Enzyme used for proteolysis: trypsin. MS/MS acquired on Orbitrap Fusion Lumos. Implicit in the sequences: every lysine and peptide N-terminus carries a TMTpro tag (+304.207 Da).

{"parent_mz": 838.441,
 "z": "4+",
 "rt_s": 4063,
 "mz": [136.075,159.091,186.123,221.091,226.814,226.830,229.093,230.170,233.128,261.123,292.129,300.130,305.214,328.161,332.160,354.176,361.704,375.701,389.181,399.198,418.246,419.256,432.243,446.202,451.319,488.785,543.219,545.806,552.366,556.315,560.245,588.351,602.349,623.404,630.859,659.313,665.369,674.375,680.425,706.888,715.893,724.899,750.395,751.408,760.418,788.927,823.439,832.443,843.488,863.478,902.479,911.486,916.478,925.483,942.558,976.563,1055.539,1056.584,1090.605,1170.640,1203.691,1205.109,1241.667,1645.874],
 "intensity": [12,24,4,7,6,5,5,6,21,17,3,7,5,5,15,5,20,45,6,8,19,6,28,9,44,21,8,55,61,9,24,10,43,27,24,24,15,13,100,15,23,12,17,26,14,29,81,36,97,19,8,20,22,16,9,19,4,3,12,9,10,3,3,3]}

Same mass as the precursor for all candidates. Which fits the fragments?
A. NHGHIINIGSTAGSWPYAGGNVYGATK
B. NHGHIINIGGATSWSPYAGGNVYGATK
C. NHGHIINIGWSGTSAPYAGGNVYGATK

Candidate A, NHGHIINIGSTAGSWPYAGGNVYGATK.

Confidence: 99%
Interpreted peaks: 451.319: y1+, 552.366: y2+, 623.404: y3+, 680.425: y4+, 843.488: y5+, 942.558: y6+, 1170.640: y9+, 1241.667: y10+, 751.408: y12++, 419.256: b1+, 556.315: b2+, 750.395: b4+, 375.701: b4++, 863.478: b5+, 432.243: b5++, 976.563: b6+, 488.785: b6++, 1090.605: b7+, 545.806: b7++, 1203.691: b8+, 602.349: b8++, 630.859: b9++, 674.375: b10++, 724.899: b11++, 760.418: b12++, 788.927: b13++, 832.443: b14++, 925.483: b15++, 1055.539: b17++, 1205.109: b21++, 665.369: b10-H2O++, 715.893: b11-H2O++, 1645.874: b14-H2O+, 823.439: b14-H2O++, 221.091: int(YG), 229.093: int(GGN), 233.128: int(PY-CO), 261.123: int(PY), 292.129: int(YAG), 300.130: int(AGGN), 328.161: int(GGNV), 332.160: int(PYA), 389.181: int(PYAG), 446.202: int(PYAGG), 560.245: int(PYAGGN), 136.075: imm Y, 159.091: imm W, 305.214: intact tag